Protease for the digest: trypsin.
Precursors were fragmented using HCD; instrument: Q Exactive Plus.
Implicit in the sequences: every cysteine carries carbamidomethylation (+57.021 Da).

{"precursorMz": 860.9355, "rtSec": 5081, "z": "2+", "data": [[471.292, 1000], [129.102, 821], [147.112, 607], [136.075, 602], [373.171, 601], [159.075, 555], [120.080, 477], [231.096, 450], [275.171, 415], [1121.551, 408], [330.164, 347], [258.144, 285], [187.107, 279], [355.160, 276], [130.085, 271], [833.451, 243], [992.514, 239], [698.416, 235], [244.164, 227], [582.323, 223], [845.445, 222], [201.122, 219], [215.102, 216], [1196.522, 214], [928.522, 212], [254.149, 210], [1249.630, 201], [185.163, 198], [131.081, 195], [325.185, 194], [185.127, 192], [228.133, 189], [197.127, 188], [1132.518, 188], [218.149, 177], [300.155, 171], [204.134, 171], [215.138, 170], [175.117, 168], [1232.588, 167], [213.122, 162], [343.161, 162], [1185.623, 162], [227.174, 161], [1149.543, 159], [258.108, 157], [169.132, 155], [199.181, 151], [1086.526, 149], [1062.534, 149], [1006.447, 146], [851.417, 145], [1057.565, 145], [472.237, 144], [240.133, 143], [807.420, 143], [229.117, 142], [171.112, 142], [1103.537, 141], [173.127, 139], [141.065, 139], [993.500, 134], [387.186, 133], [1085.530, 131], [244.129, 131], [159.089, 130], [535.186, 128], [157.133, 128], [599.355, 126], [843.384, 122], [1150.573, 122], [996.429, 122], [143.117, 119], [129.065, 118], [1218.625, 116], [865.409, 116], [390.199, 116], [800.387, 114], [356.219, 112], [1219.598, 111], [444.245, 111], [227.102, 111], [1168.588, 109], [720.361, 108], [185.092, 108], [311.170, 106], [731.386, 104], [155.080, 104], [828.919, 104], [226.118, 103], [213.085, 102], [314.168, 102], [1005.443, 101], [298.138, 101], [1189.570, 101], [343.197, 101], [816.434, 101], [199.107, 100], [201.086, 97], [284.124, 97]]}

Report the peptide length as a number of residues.
Peptide length = 16 residues.

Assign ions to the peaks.
imm F 120.08; y1-H2O 129.10; y1-NH3 130.09; a2 131.08; b2-H2O 141.07; y1 147.11; b2 159.08; y2-NH3 201.12; y2 218.15; VGA internal 228.13; b3-H2O 240.13; PVG internal 254.15; b3 258.14; y3 275.17; VDV internal 314.17; VQP internal 325.19; DVQ internal 343.16; b4-H2O 355.16; b4 373.17; a5 444.25; y5 471.29; b5 472.24; y6-NH3 582.32; y6 599.36; y7 698.42; y8 845.45; y9-CH4SO 928.52; y9 992.51; b9-H2O 1005.44; y10-CH4SO 1057.57; y10-H2O 1103.54; y10 1121.55; y11-CH4SO 1185.62; y11-NH3 1232.59; y11 1249.63

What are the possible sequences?
SAVDVQEFM[+15.9949]VQPVGAK 0.99

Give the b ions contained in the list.
b2, b3, b4 and b5.

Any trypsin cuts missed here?
Missed cleavages: none.

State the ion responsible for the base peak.
That's y5 at m/z 471.292, in other words the last 5 residues (PVGAK), charge 1+.

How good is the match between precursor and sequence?
The error is +3.6 ppm relative to the theoretical m/z of 860.9324.